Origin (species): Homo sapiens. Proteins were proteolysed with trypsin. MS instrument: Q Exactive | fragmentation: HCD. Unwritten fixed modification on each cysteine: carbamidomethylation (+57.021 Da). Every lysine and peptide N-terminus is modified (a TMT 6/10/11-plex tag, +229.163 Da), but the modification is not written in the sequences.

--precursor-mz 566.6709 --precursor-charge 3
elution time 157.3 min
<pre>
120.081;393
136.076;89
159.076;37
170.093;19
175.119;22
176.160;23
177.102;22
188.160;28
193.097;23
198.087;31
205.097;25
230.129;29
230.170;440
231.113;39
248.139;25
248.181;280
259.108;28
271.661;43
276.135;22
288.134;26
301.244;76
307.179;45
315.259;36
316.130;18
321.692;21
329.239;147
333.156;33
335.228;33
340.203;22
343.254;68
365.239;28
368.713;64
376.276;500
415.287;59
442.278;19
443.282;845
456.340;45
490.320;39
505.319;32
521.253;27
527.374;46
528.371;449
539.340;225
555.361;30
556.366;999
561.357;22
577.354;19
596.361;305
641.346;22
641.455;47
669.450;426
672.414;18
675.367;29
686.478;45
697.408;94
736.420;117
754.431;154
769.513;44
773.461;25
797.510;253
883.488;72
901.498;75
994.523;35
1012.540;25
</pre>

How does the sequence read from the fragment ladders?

Charge 3+ and m/z 566.6709 put the neutral mass of the precursor at 1696.991 Da.

Take water plus a proton (19.018) as the start and read the y series from the C-terminus:
y1 376.276: +357.258 = K(+229.16)
y2 539.340: +163.064 = Y
y3 596.361: +57.021 = G
y4 697.408: +101.047 = T
y5 754.431: +57.023 = G
y6 901.498: +147.067 = F
From: last y ion; to: whole peptide (MH+); difference: 796.50 = a gap of unknown composition

b series, reading in from the N-terminus, initial value a proton (1.007):
b1 329.239: +328.232 = V with the terminal +229.16
b2 443.282: +114.043 = N
b3 556.366: +113.084 = L/I
b4 669.450: +113.084 = L/I
b5 797.510: +128.060 = Q

Peptide: VNIIQFGTGYK | calculated mass: 1696.992 Da. The ladders do not distinguish L from I.

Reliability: 99%
Marked peaks: 120.081 [immonium F] | 136.076 [immonium Y] | 159.076 [internal GT] | 177.102 [internal FG-CO] | 205.097 [internal FG] | 230.170 [intact tag] | 248.139 [internal QF-CO] | 276.135 [internal QF] | 301.244 [a1] | 329.239 [b1] | 333.156 [internal QFG] | 340.203 [y4-H2O++] | 368.713 [y5-H2O++] | 376.276 [y1] | 415.287 [a2] | 443.282 [b2] | 528.371 [a3] | 539.340 [y2] | 556.366 [b3] | 596.361 [y3] | 641.455 [a4] | 669.450 [b4] | 697.408 [y4] | 736.420 [y5-H2O] | 754.431 [y5] | 769.513 [a5] | 797.510 [b5] | 883.488 [y6-H2O] | 901.498 [y6] | 1012.540 [y7-NH3]